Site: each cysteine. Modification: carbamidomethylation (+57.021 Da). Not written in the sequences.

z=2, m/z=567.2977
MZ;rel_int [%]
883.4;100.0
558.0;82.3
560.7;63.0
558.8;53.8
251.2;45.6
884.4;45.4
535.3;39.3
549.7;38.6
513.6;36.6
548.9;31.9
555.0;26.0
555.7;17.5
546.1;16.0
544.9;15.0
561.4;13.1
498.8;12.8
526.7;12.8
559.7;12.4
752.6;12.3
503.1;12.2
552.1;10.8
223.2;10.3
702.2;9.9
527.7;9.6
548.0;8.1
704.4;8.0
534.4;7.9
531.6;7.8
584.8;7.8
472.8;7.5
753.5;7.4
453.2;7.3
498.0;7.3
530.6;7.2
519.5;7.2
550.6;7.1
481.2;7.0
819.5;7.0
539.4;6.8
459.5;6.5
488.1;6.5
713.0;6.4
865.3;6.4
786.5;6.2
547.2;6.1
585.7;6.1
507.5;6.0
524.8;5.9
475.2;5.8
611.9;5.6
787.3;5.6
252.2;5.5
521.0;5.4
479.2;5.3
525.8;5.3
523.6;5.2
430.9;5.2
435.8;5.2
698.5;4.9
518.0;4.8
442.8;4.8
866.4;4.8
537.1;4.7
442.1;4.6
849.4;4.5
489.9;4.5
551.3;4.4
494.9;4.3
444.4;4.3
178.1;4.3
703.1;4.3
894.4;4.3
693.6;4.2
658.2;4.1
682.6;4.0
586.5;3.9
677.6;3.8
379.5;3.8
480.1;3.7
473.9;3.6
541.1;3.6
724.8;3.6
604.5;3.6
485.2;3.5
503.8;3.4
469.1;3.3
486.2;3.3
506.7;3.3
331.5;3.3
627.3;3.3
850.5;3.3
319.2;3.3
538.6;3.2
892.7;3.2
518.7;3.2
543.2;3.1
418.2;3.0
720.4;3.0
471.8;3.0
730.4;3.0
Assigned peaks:
223.2,a2
251.2,b2
498.8,y8^2+
558.0,precursor-H2O^2+
786.5,y6
883.4,y7
884.4,y7 isotope
Best candidate: HLPNLQM(+15.99)HK, probability 95%
Formula: C49H80N16O13S
Calculated mass: 1132.5811 Da
Backbone bonds with an ion: 3 of 8
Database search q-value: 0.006
Precursor neutral mass: 1132.581 Da
Stretches of unproven order: N4-K9

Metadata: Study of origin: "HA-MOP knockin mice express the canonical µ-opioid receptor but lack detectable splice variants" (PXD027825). Taxonomy: Mus musculus. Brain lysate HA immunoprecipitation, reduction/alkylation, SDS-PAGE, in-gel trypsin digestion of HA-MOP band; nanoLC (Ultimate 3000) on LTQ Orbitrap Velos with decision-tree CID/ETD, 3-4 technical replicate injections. Sample details: material: brain HA immunoprecipitate, HA-MOP gel band; genotype: HA-MOP knock-in (HA-tagged Oprm1); treatment: etonitazene; dose: 30 µg/kg i.p; time: 30 min; extract: anti-HA immunoprecipitation, in-gel tryptic digest. Proteolysis: trypsin. Instrument: LTQ Orbitrap Velos; fragmentation: CID. Fragment m/z values are accurate only to about 0.5.